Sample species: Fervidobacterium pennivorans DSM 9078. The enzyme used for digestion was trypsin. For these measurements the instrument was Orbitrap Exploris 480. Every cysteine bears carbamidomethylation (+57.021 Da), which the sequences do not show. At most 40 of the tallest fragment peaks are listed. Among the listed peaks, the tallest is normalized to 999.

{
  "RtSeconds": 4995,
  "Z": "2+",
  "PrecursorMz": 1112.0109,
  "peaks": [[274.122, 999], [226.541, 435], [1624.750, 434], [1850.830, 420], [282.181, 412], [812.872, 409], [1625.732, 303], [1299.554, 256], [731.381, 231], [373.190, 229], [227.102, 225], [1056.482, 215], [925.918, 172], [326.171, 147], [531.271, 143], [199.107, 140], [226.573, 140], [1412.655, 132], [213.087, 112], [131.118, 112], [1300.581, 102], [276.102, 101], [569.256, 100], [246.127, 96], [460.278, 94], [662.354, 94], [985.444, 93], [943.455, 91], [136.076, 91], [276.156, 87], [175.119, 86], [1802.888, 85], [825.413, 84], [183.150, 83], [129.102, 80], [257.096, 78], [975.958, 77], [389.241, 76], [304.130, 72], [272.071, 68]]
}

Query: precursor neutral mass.
(m/z − 1.00728) × 2 = 2222.007 Da.

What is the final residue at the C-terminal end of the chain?
Residue: lysine (K).

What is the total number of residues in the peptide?
A total of 19 residues.

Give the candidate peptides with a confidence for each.
ICVPEPDINEACYAMAIEK
Reliability: secure

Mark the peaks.
276.156 y2 | 389.241 y3 | 460.278 y4 | 662.354 y6 | 825.413 y7 | 985.444 y8 | 1056.482 y9 | 1412.655 y12 | 1624.750 y14 | 812.872 y14²⁺ | 1850.830 y16 | 925.918 y16²⁺ | 274.122 b2 | 373.190 b3 | 129.102 y1-H2O | 246.127 a2 | 199.107 int(PE-CO) | 213.087 int(PD) | 227.102 int(PE) | 326.171 int(VPE) | 569.256 int(PDINE) | 136.076 imm(Y)

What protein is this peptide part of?
NADH:ubiquinone oxidoreductase 49 kD subunit 7 (Ferpe_2011, H9UEW5), residues 63 to 81.

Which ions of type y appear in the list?
y2, y3, y4, y6, y7, y8, y9, y12, y14 and y16.